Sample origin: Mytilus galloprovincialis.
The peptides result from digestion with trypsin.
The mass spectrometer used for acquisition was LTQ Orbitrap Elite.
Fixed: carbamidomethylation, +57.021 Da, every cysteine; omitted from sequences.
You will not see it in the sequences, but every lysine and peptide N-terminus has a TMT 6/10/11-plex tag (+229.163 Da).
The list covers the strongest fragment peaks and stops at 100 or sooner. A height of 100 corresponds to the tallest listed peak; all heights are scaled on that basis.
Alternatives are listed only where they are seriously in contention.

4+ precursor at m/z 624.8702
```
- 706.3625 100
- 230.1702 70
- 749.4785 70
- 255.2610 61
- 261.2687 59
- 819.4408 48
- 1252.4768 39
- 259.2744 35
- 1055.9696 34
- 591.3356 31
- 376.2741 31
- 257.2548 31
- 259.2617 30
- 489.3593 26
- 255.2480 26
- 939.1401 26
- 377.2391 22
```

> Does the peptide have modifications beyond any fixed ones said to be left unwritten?
Yes. Reportable: deamidation on N3.

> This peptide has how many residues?
15 residues.

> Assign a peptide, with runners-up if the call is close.
FVN(deam)DLLTDKLEPYLK
Posterior probability: 98%

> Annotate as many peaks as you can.
706.3625  b4
230.1702  whole tag
749.4785  y4
819.4408  b5
591.3356  b3
376.2741  y1
489.3593  y2
377.2391  b1

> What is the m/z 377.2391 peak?
The peak at m/z 377.2391 is the ion b1, which here means the first residue (F), charge 1+.

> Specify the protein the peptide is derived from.
Protein disulfide-isomerase (MGAL_10B041861, A0A8B6G1S8), residues 338 to 352.

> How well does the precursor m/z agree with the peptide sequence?
The m/z should be 624.8697 in theory, so the error is +0.9 ppm.

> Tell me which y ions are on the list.
y1, y2 and y4.